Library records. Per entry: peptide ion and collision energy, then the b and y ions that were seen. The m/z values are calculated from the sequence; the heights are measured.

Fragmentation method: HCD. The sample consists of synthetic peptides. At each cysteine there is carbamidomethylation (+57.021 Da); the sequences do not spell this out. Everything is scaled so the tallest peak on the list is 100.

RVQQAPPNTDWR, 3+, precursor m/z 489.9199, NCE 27
175.1190 6 y1+
192.6213 1 b3++
256.1768 5 b2+
256.6506 24 b4++
292.1692 16 b5++
340.6956 3 b6++
361.1983 31 y2+
384.2354 15 b3+
389.2219 1 b7++
394.6879 10 y6++
443.2143 94 y7++
476.2252 4 y3+
512.2939 54 b4+
577.2729 6 y4+
583.3311 100 b5+
680.3839 2 b6+
691.3158 11 y5+
788.3686 55 y6+
885.4213 47 y7+

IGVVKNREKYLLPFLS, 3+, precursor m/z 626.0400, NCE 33
106.0499 21 y1+
171.1128 19 b2+
219.1339 57 y2+
270.1812 33 b3+
366.2024 2 y3+
369.2496 7 b4+
463.2551 13 y4+
497.3446 1 b5+
512.8167 3 b9++
576.3392 2 y5+
594.3484 8 b10++
611.3875 1 b6+
650.8904 33 b11++
707.4324 84 b12++
755.9589 15 b13++
767.4886 5 b7+
829.4930 100 b14++
882.0143 2 y15++
886.0351 4 b15++
896.5312 3 b8+
1024.6262 2 b9+
1187.6896 2 b10+
1300.7736 6 b11+
1413.8577 5 b12+

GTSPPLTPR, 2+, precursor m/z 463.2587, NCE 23
159.0764 4 b2+
272.1717 2 y2+
292.1818 4 y5++
340.7081 100 y6++
343.1612 1 b4+
373.2194 3 y3+
384.2242 38 y7++
486.3035 2 y4+
583.3562 25 y5+
680.4090 24 y6+
767.4410 10 y7+

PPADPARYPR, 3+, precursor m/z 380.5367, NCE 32
175.1190 4 y1+
272.1717 3 y2+
380.2166 100 y6++
381.1768 6 b4+
435.2350 3 y3+
437.7301 2 y7++
473.2487 7 y8++
521.7751 37 y9++
759.4260 2 y6+

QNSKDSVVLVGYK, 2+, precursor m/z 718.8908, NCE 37
147.1128 100 y1+
243.1088 16 b2+
310.1761 37 y2+
330.1408 9 b3+
367.1976 100 y3+
458.2358 4 b4+
466.2660 47 y4+
579.3501 37 y5+
678.4185 19 y6+
759.3632 8 b7+
777.4869 6 y7+
858.4316 9 b8+
864.5189 15 y8+
979.5459 27 y9+
1107.6409 6 y10+

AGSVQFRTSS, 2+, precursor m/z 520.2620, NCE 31
106.0499 3 y1+
129.0659 7 b2+
193.0819 4 y2+
216.0979 21 b3+
294.1296 2 y3+
315.1663 9 b4+
363.1825 7 y6++
412.7167 6 y7++
443.2249 3 b5+
450.2307 15 y4+
456.2327 2 y8++
467.7407 2 b9++
484.7434 2 y9++
597.2991 57 y5+
725.3577 100 y6+
746.3944 5 b7+
824.4261 15 y7+
847.4421 3 b8+
911.4581 11 y8+
934.4741 1 b9+
968.4796 7 y9+

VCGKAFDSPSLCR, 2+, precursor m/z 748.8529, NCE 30
175.1190 24 y1+
260.1064 32 b2+
317.1278 12 b3+
445.2228 16 b4+
516.2599 28 b5+
590.7926 20 y10++
619.3033 32 y11++
632.3185 32 y5+
663.3283 16 b6+
699.3187 60 y12++
719.3505 84 y6+
778.3552 20 b7+
834.3774 44 y7+
981.4459 64 y8+
1052.4829 100 y9+
1237.5994 40 y11+

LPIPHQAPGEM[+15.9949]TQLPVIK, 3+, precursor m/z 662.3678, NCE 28
147.1128 25 y1+
211.1441 50 b2+
260.1969 27 y2+
324.2282 13 b3+
343.7029 12 b6++
359.2653 3 y3+
379.2214 18 b7++
399.7578 2 y7++
456.3181 74 y4+
473.2755 8 y8++
520.7798 27 b10++
558.3398 7 b5+
569.4021 38 y5+
594.2975 26 b11++
614.8339 100 y11++
644.8214 9 b12++
650.3525 14 y12++
697.4607 29 y6+
708.8506 21 b13++
757.4355 63 b7+
765.3927 17 b14++
782.9113 11 y14++
798.5084 54 y7+
813.9191 7 b15++
831.4376 70 y15++
863.4532 8 b16++
887.9797 19 y16++
911.5098 10 b9+
936.5060 28 y17++
945.5438 18 y8+
1040.5524 25 b10+
1131.6078 10 y10+
1187.5878 3 b11+
1228.6606 19 y11+
1299.6978 3 y12+

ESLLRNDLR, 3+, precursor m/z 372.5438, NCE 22
175.1190 4 y1+
217.0819 1 b2+
288.2030 46 y2+
337.1906 100 y5++
393.7327 100 y6++
403.2299 7 y3+
450.2747 41 y7++
493.7907 20 y8++
517.2729 11 y4+